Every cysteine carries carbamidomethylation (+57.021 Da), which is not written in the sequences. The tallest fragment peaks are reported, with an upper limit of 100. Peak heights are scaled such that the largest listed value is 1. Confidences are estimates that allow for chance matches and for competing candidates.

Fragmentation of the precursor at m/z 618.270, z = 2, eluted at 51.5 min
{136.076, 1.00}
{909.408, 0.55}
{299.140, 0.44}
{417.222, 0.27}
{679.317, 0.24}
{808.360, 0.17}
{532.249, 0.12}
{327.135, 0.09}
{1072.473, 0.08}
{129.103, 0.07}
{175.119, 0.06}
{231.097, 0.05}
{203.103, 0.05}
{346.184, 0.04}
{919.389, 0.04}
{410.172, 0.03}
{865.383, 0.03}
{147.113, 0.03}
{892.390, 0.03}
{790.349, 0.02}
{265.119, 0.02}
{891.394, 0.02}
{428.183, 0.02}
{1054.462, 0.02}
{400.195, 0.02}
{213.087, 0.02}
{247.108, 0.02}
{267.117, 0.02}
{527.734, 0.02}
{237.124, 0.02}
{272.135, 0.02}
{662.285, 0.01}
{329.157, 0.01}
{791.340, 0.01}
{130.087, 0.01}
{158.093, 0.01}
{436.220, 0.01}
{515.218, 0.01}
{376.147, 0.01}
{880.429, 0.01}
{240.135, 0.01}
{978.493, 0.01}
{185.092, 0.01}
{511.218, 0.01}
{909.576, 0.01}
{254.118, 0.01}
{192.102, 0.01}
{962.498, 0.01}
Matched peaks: y1 (175.119), y3 (346.184), y4 (417.222), y5 (532.249), y6 (679.317), y7 (808.360), y8 (909.408), y9 (1072.473), b2 (327.135), b3 (428.183), y1-NH3 (158.093), y2-NH3 (272.135), y3-NH3 (329.157), y4-NH3 (400.195), y5-NH3 (515.218), y6-NH3 (662.285), y7-H2O (790.349), y7-NH3 (791.340), y8-H2O (891.394), y9-H2O (1054.462), y9-H2O(2+) (527.734), b3-H2O (410.172), a2 (299.140), int(TE-CO) (203.103), int(TE-H2O) (213.087), int(TE) (231.097), int(YT-CO) (237.124), int(YT-H2O) (247.108), int(YT) (265.119), Imm-Y (136.076), y8-H2O iso1 (892.390)
Interpretation: YYTEFDAGNR
Chance of being right: 0.99
Modified residues: none; Molecular formula: C55H74N14O19; Calculated mass: 1234.5255 Da; Backbone bonds with an ion: 8 of 9; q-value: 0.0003; Source protein: CathD (692768, Q4U5S3); Organism: Bombyx mori

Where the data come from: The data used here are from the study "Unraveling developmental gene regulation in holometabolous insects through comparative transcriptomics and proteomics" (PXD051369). The sample derives from Bombyx mori. Sample details: material: whole animal; time: pupa, day 3 post-pupation; stage: pupa. Digestion of the proteins employed trypsin. The fragmentation method was HCD, and the measurements were made on Orbitrap Exploris 480.